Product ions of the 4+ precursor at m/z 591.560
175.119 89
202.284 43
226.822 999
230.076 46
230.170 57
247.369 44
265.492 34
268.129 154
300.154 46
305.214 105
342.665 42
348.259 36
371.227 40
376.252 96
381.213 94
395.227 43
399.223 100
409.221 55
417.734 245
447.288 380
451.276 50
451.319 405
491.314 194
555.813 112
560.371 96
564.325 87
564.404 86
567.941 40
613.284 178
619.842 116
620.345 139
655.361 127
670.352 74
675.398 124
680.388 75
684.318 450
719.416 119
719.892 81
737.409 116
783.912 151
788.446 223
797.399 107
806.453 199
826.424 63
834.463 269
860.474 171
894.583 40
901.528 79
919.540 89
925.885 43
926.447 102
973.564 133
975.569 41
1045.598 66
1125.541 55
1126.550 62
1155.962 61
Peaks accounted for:
  175.119 y_1
  300.154 int(AID)
  305.214 whole tag
  342.665 y_6 2+
  348.259 a_1
  376.252 b_1
  447.288 b_2
  555.813 b_8 2+
  560.371 b_3
  613.284 y_5
  619.842 b_9 2+
  620.345 b_9 2+ M+1
  655.361 b_10 2+
  675.398 b_4
  684.318 y_6
  783.912 b_12 2+
  797.399 y_7
  860.474 b_6
  926.447 y_8
  973.564 b_7
  1125.541 y_10
  1126.550 y_10 M+1
Best hit: (tmtpro)-AAIDNAIHQAQELAN(-nh3)GFHR, probability 0.70; or another sequence or form, probability 0.30

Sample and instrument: The protease here was trypsin. Which instrument? Orbitrap Fusion Lumos.